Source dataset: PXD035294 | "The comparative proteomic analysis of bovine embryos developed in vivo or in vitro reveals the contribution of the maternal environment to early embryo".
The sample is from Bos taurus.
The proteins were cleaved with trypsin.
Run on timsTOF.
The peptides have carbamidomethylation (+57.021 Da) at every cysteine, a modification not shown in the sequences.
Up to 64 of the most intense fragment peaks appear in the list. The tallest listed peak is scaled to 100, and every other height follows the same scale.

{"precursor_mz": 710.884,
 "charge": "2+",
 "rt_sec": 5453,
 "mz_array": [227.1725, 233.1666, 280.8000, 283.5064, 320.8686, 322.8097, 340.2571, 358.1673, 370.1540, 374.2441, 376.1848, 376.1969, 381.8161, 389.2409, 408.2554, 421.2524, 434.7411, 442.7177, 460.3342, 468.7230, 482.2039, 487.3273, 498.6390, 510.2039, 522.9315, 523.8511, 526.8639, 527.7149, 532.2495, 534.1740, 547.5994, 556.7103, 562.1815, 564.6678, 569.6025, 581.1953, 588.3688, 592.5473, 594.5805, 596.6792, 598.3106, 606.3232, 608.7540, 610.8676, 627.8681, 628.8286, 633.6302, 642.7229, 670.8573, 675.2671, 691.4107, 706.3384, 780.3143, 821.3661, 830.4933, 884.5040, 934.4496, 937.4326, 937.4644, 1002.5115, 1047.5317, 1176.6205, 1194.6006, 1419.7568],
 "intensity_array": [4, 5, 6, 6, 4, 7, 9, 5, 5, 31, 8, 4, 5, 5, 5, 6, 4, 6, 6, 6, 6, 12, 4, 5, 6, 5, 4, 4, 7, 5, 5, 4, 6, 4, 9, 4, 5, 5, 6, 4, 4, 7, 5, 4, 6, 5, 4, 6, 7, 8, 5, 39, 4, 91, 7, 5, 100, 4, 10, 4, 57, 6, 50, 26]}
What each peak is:
  389.2409 y3 +ELK
  706.3384 y6 +GME
  821.3661 y7 +D
  934.4496 y8 +L
  1047.5317 y9 +I
  1194.6006 y10 +F
  227.1725 b2 +IL
  374.2441 b3 +F
  487.3273 b4 +I
Sequences that fit:
1. ILFILDGMEELK (prob. 0.99)
Molecular formula: C66H109N13O19S
Calculated mass: 1419.7683 Da
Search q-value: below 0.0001